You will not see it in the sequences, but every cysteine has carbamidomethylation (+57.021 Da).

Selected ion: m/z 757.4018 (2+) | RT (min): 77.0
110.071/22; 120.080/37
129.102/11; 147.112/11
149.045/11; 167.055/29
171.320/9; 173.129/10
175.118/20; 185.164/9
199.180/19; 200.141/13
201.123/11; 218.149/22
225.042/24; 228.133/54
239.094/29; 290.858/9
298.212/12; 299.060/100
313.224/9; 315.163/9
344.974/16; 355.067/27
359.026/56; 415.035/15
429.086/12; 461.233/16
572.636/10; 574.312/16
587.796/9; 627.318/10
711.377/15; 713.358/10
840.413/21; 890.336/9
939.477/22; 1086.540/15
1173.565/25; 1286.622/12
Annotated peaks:
H immonium	110.071
F immonium	120.080
y1-H2O	129.102
y1	147.112
a3	200.141
y2-NH3	201.123
y2	218.149
b3	228.133
y4	461.233
y5	574.312
y6	711.377
y7	840.413
y8	939.477
y9	1086.540
y10	1173.565
Rank 1: GGIISFVEHLNEAK 99%
Elemental formula: C68H108N18O21 | Theoretical neutral mass: 1512.7936 Da | Mass error: -3.0 ppm | Share of listed intensity explained: 39% | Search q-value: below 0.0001 | Neutral mass: 1512.789 Da | Order not shown by the fragments: G1-I3, N11-E12

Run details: In terms of species, the sample is from Nitrospira moscoviensis. Experimental condition: run type: fraction series; strain: M-1; genome: NZ_CP011801.1; material: cells; medium: NOB mineral salts medium with nitrite; setting: membrane bioreactor, steady state; extract: soluble protein fraction, high pH reversed-phase fractionated; fraction: high pH fraction 8. Peptides were generated by digestion with trypsin. Instrument: Q Exactive.